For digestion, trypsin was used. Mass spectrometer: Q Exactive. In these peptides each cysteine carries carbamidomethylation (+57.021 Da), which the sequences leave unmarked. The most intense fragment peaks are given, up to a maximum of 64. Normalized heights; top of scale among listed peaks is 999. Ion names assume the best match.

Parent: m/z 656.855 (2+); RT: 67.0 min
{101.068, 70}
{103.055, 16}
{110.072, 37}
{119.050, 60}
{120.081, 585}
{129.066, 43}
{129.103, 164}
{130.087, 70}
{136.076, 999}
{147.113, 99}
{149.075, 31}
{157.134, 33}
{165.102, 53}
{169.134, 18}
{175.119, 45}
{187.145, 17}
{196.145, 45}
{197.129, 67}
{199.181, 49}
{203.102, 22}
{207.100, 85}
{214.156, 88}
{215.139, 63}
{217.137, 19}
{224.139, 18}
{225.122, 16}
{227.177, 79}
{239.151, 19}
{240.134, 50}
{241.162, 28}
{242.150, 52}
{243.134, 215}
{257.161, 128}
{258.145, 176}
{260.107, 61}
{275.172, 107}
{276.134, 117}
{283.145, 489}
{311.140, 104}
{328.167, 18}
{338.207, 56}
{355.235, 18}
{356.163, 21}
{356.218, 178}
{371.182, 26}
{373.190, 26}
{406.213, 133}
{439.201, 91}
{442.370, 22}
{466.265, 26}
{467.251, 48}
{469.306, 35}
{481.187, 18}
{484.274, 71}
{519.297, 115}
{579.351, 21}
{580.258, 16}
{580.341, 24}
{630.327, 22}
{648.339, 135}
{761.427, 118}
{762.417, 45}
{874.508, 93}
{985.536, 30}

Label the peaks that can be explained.
147.113 is y1 | 275.172 is y2 | 406.213 is y3 | 519.297 is y4 | 648.339 is y5 | 761.427 is y6 | 874.508 is y7 | 311.140 is b2 | 439.201 is b3 | 129.103 is y1-H2O | 130.087 is y1-NH3 | 257.161 is y2-H2O | 258.145 is y2-NH3 | 630.327 is y5-H2O | 985.536 is y8-NH3 | 283.145 is a2 | 199.181 is II-CO internal | 214.156 is QI-CO internal | 215.139 is IE-CO internal | 225.122 is IE-H2O internal | 227.177 is II internal | 242.150 is QI internal | 243.134 is IE internal | 260.107 is MQ internal | 276.134 is FQ internal | 338.207 is IIE-H2O internal | 355.235 is QII internal | 356.218 is IIE internal | 373.190 is LMQ internal | 469.306 is IIEL internal | 484.274 is QIIE internal | 120.081 is immonium F | 136.076 is immonium Y

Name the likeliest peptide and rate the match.
YFQIIELMQK
Certainty: confident, 99%

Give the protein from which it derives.
Choline/ethanolamine kinase (TPHV1_100007, A0A0B7GT37, Treponema phagedenis), residues 8 to 17 (shared; other genes: 1).

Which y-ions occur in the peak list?
y1, y2, y3, y4, y5, y6 and y7.

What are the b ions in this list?
b2 and b3.